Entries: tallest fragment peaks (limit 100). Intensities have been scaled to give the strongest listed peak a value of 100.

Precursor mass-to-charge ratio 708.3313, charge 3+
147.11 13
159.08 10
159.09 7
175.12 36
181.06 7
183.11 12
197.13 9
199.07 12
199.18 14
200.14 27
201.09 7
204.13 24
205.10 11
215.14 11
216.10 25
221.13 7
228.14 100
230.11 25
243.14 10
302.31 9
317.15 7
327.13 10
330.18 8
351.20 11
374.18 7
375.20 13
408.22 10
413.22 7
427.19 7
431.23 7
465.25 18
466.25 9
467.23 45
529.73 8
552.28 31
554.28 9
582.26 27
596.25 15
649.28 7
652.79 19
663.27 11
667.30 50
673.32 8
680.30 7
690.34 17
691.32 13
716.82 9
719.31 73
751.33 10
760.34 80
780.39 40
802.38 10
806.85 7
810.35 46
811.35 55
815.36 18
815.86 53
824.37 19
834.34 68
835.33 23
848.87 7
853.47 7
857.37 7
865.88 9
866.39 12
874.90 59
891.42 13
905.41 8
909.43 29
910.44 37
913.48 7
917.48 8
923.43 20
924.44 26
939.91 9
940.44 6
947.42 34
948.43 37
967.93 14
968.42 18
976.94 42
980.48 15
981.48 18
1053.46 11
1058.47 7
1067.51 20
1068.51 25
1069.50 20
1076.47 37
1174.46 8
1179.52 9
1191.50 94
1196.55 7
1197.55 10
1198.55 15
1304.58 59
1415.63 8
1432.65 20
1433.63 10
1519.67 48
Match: (+57.02)-LGFTQSQIDEIDHDYER [60%]
Observed mass: 2121.972 Da
Peak annotations: 175.12 is y1, 467.23 is y3, 582.26 is y4, 719.31 is y5, 834.34 is y6, 947.42 is y7, 1076.47 is y8, 1191.50 is y9, 596.25 is y9²⁺, 1304.58 is y10, 652.79 is y10²⁺, 1432.65 is y11, 716.82 is y11²⁺, 1519.67 is y12, 760.34 is y12²⁺, 824.37 is y13²⁺, 874.90 is y14²⁺, 948.43 is y15²⁺, 976.94 is y16²⁺, 228.14 is b2, 375.20 is b3, 1058.47 is y8-H2O, 529.73 is y8-H2O²⁺, 1174.46 is y9-NH3, 751.33 is y12-H2O²⁺, 815.36 is y13-H2O²⁺, 815.86 is y13-NH3²⁺, 865.88 is y14-H2O²⁺, 866.39 is y14-NH3²⁺, 939.91 is y15-NH3²⁺, 967.93 is y16-H2O²⁺, 968.42 is y16-NH3²⁺, 802.38 is b7-NH3, 200.14 is a2, 205.10 is internal-GF, 215.14 is internal-EI-CO, 216.10 is internal-QS, 230.11 is internal-TQ, 243.14 is internal-EI, 317.15 is internal-TQS

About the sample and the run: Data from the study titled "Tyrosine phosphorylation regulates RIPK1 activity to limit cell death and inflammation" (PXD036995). Organism: Homo sapiens. Proteolytic enzyme: trypsin. Instrument: Orbitrap Fusion, HCD.